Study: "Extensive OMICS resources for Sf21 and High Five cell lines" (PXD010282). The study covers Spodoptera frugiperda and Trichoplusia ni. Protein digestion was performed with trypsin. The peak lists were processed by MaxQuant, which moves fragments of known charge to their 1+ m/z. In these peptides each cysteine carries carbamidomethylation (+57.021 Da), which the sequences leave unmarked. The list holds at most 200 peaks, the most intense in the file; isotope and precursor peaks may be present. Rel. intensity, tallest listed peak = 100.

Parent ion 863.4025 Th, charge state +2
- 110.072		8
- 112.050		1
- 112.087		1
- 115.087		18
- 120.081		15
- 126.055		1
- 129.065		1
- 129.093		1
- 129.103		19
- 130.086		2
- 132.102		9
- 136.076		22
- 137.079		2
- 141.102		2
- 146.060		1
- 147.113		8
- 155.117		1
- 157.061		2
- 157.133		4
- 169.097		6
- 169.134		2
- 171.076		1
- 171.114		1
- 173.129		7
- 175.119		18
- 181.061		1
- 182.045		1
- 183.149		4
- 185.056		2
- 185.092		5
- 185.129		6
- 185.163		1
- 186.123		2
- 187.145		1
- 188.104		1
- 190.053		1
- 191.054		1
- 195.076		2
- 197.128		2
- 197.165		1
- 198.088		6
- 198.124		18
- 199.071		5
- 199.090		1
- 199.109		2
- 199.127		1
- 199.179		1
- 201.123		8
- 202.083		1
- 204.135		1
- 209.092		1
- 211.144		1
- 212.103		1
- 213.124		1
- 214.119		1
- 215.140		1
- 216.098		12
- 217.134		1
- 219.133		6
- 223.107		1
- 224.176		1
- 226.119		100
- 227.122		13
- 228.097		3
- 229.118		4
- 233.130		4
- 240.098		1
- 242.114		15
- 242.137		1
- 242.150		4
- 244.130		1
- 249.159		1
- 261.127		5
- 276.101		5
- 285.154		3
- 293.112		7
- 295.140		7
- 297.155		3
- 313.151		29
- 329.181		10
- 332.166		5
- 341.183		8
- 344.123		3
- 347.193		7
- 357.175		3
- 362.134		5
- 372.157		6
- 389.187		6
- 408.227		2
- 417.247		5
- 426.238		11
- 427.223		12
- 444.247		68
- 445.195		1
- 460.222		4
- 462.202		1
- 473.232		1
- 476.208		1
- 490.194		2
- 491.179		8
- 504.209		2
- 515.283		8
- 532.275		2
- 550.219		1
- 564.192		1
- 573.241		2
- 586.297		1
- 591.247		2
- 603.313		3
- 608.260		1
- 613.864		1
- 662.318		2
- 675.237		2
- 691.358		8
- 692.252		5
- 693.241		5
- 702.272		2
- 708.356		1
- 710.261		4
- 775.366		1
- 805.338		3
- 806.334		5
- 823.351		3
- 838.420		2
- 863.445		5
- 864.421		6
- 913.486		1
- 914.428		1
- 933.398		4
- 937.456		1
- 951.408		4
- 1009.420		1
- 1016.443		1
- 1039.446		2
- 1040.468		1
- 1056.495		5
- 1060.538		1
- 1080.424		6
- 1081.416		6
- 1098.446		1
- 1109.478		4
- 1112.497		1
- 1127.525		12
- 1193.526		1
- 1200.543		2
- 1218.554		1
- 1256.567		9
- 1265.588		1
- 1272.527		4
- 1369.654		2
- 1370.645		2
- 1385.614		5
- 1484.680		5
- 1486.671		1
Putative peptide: QSYESDLQM(ox)LAPQSI, firm, 99%
Mods: oxidation on M9
Molecular formula: C73H116N18O28S
Calculated mass: 1724.7927 Da
Precursor error: -1.3 ppm
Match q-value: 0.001
Precursor neutral mass: 1724.790 Da
Termini: one end was not made by the enzyme
Identified fragments: y1 = 132.102, imm Y = 136.076, imm Y isotope = 137.079, a2 = 188.104, b2-H2O = 198.088, b2-NH3 = 199.071, b2-H2O isotope = 199.090, y2-H2O = 201.123, b2 = 216.098, y2 = 219.133, int(PQS-H2O) = 295.140, int(APQ) = 297.155, int(PQS) = 313.151, y3-H2O = 329.181, int(M(ox)LA) = 332.166, y3 = 347.193, int(DLQ) = 357.175, b3-NH3 = 362.134, int(LQM(ox)) = 389.187, y4-H2O = 426.238, y4-NH3 = 427.223, y4 = 444.247, int(ESDL) = 445.195, int(QM(ox)LA) = 460.222, b4-H2O = 490.194, b4-NH3 = 491.179, y5 = 515.283, b6-H2O = 692.252, b6-NH3 = 693.241, b6 = 710.261, b7-H2O = 805.338, b7 = 823.351, b8-H2O = 933.398, b8 = 951.408, b9-H2O = 1080.424, b9 = 1098.446, b10-H2O = 1193.526